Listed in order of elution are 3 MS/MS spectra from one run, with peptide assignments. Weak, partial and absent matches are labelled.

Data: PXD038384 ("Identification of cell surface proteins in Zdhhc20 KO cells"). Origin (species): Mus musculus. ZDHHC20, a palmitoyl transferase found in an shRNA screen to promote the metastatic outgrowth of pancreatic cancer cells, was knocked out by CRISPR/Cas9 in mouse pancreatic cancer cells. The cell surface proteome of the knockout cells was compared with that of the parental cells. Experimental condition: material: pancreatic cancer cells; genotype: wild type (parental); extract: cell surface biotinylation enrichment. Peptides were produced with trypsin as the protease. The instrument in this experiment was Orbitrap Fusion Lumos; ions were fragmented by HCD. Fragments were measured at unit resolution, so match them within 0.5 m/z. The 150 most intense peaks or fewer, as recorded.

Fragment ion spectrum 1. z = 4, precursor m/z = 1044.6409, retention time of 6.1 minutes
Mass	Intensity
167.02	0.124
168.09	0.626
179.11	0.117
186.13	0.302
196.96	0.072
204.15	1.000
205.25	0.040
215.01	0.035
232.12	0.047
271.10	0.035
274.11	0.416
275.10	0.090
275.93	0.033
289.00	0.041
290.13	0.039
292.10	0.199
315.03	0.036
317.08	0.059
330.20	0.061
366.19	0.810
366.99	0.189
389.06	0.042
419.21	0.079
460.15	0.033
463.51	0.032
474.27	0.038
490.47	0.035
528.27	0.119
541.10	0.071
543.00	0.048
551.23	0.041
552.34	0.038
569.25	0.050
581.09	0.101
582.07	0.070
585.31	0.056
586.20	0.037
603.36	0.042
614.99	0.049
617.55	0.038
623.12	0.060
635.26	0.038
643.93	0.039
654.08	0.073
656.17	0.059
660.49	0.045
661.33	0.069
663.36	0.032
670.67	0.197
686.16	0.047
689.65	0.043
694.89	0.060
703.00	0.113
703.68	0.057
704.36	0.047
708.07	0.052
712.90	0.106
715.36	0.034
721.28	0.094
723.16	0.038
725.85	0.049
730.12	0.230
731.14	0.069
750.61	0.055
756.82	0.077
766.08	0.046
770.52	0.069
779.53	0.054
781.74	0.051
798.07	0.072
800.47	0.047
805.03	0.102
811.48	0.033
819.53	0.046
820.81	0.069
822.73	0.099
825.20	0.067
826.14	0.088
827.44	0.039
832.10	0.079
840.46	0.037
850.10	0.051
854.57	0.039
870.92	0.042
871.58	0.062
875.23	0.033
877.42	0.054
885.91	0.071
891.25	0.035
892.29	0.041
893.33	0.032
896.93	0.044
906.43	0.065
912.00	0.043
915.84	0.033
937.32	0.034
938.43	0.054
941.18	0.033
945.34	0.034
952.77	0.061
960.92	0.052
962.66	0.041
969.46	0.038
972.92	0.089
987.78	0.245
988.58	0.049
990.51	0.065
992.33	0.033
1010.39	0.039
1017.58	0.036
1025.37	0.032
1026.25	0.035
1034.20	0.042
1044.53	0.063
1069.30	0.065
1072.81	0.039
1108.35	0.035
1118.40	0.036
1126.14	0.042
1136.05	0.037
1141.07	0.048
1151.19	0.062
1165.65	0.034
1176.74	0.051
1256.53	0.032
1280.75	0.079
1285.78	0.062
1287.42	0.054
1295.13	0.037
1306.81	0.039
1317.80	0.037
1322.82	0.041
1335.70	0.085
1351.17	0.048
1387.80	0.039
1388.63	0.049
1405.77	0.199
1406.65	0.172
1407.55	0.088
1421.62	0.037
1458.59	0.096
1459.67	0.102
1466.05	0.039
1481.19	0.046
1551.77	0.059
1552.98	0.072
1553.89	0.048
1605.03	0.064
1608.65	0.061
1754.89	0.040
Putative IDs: unidentified

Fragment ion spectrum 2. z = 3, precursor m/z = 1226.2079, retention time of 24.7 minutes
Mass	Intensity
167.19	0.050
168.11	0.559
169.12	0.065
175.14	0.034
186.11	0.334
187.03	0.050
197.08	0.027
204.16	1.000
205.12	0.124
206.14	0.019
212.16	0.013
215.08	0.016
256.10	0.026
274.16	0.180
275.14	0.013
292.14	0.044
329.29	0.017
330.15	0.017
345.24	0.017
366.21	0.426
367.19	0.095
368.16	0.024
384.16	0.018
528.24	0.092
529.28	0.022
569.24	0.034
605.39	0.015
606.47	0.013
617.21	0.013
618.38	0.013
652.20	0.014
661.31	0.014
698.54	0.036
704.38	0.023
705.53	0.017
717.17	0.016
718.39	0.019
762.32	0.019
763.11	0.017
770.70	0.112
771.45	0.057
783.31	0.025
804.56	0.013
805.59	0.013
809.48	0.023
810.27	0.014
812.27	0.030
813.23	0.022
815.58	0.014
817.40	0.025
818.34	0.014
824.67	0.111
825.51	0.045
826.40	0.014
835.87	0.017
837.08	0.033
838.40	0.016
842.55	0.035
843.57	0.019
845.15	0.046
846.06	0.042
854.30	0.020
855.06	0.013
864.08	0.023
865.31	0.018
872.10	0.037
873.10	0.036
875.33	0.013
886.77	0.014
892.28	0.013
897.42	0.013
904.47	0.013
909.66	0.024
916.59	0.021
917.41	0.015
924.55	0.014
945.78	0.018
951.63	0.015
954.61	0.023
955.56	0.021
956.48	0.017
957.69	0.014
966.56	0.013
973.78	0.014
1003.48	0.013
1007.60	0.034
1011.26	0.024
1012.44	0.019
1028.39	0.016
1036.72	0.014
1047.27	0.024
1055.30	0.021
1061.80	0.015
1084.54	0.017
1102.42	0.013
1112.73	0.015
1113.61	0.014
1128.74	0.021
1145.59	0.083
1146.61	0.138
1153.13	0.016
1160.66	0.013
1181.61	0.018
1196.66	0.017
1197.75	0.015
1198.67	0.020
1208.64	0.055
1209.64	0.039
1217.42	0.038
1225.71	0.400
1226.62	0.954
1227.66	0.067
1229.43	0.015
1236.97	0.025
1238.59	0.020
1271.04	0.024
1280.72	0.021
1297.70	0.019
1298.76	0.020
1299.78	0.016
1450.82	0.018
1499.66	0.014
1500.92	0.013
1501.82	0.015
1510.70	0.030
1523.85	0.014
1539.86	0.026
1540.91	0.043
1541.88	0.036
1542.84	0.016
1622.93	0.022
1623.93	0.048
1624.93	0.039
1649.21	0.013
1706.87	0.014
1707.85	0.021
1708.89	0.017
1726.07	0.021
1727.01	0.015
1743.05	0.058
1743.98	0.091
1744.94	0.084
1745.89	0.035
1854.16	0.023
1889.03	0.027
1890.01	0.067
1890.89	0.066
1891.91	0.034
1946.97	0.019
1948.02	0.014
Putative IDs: none found

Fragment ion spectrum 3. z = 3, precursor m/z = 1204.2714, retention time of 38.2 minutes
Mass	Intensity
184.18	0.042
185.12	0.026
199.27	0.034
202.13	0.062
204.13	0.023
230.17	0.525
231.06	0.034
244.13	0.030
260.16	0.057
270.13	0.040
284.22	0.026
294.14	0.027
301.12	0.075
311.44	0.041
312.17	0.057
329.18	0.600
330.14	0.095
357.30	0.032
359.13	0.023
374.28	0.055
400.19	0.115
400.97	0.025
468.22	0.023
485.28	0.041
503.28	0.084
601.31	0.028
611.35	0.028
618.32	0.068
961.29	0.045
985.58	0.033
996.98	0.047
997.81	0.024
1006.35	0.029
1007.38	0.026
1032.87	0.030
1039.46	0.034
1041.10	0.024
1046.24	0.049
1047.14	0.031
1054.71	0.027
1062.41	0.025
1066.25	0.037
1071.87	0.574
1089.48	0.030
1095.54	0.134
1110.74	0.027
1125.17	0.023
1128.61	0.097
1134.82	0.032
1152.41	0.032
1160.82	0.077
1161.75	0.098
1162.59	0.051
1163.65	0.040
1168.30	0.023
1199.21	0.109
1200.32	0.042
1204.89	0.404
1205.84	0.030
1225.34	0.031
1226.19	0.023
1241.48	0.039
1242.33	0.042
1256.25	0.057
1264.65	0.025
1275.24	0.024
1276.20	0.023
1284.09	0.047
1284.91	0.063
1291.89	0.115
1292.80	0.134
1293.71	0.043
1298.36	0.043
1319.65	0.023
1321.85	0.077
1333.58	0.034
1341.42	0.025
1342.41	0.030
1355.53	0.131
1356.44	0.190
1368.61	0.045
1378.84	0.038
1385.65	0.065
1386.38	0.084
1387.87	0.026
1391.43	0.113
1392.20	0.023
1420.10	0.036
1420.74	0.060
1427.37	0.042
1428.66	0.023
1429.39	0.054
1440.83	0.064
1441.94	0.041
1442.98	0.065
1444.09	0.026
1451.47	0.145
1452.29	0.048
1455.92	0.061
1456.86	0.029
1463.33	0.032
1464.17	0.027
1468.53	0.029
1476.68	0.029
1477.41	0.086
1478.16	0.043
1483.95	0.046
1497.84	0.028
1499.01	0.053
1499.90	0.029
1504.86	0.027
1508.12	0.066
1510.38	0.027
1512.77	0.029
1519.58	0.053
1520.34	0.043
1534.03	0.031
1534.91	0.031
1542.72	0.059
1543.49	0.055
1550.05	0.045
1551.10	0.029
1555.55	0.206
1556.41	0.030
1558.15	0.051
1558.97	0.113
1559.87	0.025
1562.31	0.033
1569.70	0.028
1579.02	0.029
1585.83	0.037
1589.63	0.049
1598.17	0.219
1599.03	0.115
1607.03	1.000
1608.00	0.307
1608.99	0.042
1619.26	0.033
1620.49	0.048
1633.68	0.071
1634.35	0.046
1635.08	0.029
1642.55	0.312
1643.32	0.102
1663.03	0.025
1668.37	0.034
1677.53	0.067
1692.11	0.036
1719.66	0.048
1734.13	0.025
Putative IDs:
#1 NDVAPTLMSVPQYRPRPANPDEIGNFIDENLK [0.90]
Fragment matches:
a2 202.13
b2 230.17
y2 260.16
b3 329.18
y3 374.28
b4 400.19
y4 503.28
y5 618.32
y11 1291.89
y28-NH3^2 1598.17